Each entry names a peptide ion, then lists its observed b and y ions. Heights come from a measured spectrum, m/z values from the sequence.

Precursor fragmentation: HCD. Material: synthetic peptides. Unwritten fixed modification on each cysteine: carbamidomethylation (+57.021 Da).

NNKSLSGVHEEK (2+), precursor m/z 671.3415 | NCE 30
147.113   190 "y1+"
229.093   200 "b2+"
276.155   150 "y2+"
357.188   90 "b3+"
405.198   100 "y3+"
444.220   130 "b4+"
469.246   30 "b9++"
533.767   80 "b10++"
542.257   210 "y4+"
557.304   380 "b5+"
598.289   170 "b11++"
614.320   260 "y11++"
641.325   30 "y5+"
644.336   30 "b6+"
698.347   170 "y6+"
785.379   390 "y7+"
800.426   30 "b8+"
898.463   340 "y8+"
937.485   30 "b9+"
985.495   999 "y9+"
1066.528   80 "b10+"
1113.590   180 "y10+"
1195.570   30 "b11+"

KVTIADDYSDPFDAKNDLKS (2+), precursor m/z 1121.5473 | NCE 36
228.171   220 "b2+"
234.145   373 "y2+"
329.218   423 "b3+"
347.229   237 "y3+"
442.302   339 "b4+"
462.256   152 "y4+"
513.340   237 "b5+"
576.299   339 "y5+"
628.366   373 "b6+"
704.394   254 "y6+"
743.393   356 "b7+"
775.431   643 "y7+"
890.458   152 "y8+"
900.900   34 "y16++"
906.457   119 "b8+"
948.437   152 "b17++"
993.489   102 "b9+"
1004.979   51 "b18++"
1007.966   68 "y18++"
1037.526   68 "y9+"
1069.026   68 "b19++"
1108.516   627 "b10+"
1134.579   999 "y10+"
1249.606   85 "y11+"
1336.638   102 "y12+"
1467.664   51 "b13+"

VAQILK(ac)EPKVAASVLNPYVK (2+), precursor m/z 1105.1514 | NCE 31
147.113   90 "y1+"
171.113   60 "b2+"
246.181   160 "y2+"
299.171   649 "b3+"
412.255   340 "b4+"
506.297   849 "y4+"
525.340   190 "b5+"
620.340   210 "y5+"
695.445   280 "b6+"
733.424   70 "y6+"
824.488   240 "b7+"
842.985   80 "y15++"
899.527   190 "y16++"
956.069   80 "y17++"
1020.099   60 "y18++"
1061.599   190 "y10+"
1148.704   80 "b10+"
1160.667   80 "y11+"
1385.815   999 "y13+"
1514.858   250 "y14+"
1589.963   70 "b15+"
1684.963   150 "y15+"
1704.005   200 "b16+"
1798.047   80 "y16+"

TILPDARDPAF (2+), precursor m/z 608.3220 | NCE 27
166.086   80 "y1+"
215.139   709 "b2+"
328.223   110 "b3+"
334.176   30 "y3+"
444.714   529 "y8++"
501.256   250 "y9++"
605.304   10 "y5+"
676.341   260 "y6+"
791.368   90 "y7+"
882.468   10 "b8+"
888.421   999 "y8+"
1001.505   260 "y9+"
1050.558   20 "b10+"

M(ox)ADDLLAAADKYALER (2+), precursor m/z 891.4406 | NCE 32
175.119   210 "y1+"
219.080   240 "b2+"
304.162   70 "y2+"
334.107   140 "b3+"
417.246   70 "y3+"
449.134   539 "b4+"
483.256   20 "y8++"
488.283   120 "y4+"
518.775   30 "y9++"
554.293   90 "y10++"
562.218   260 "b5+"
566.271   20 "b11++"
610.835   80 "y11++"
651.346   150 "y5+"
667.377   110 "y12++"
675.302   100 "b6+"
724.891   90 "y13++"
746.339   60 "b7+"
779.441   390 "y6+"
782.404   80 "y14++"
817.376   30 "b8+"
817.923   40 "y15++"
894.468   210 "y7+"
965.505   410 "y8+"
1036.542   649 "y9+"
1107.579   999 "y10+"
1220.663   519 "y11+"
1294.598   30 "b12+"
1333.747   100 "y12+"
1448.774   70 "y13+"
1563.801   60 "y14+"
1634.838   10 "y15+"

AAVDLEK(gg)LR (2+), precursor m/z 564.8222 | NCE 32
143.081   210 "b2+"
175.119   100 "y1+"
242.150   70 "b3+"
288.203   90 "y2+"
357.177   100 "b4+"
386.737   70 "y5++"
444.251   40 "y6++"
470.261   10 "b5+"
493.785   100 "y7++"
529.304   20 "y8++"
530.341   210 "y3+"
659.383   450 "y4+"
772.468   380 "y5+"
887.495   999 "y6+"
986.563   240 "y7+"
1057.600   20 "y8+"

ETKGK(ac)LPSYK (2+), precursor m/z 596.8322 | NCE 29
147.113   300 "y1+"
231.098   50 "b2+"
310.176   260 "y2+"
359.193   20 "b3+"
397.208   120 "y3+"
481.787   849 "y8++"
494.261   999 "y4+"
532.311   559 "y9++"
586.320   70 "b5+"
607.345   300 "y5+"
699.404   140 "b6+"
777.451   120 "y6+"
834.472   889 "y7+"
883.488   30 "b8+"
962.567   220 "y8+"
1046.552   40 "b9+"

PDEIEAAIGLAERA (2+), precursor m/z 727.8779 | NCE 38
213.087   559 "b2+"
246.156   100 "y2+"
342.130   999 "b3+"
375.199   30 "y3+"
446.236   70 "y4+"
455.214   150 "b4+"
559.320   50 "y5+"
584.256   60 "b5+"
616.341   360 "y6+"
655.293   50 "b6+"
726.330   30 "b7+"
729.425   250 "y7+"
800.462   320 "y8+"
871.500   450 "y9+"
1000.542   529 "y10+"
1113.626   160 "y11+"
1242.669   90 "y12+"
1357.696   130 "y13+"

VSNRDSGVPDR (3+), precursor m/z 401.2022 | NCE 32
175.119   519 "y1+"
187.108   30 "b2+"
194.103   150 "y3++"
290.146   100 "y2+"
387.199   639 "y3+"
451.228   20 "y8++"
457.252   10 "b4+"
508.249   180 "y9++"
551.765   999 "y10++"
572.279   20 "b5+"
630.321   60 "y6+"
659.311   20 "b6+"
716.332   490 "b7+"
745.348   50 "y7+"
815.401   20 "b8+"

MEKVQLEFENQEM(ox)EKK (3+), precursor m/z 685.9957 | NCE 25
261.090   200 "b2+"
680.328   999 "y5+"
784.867   400 "y12++"
834.401   599 "y13++"
898.448   799 "y14++"
922.430   400 "y7+"
962.970   200 "y15++"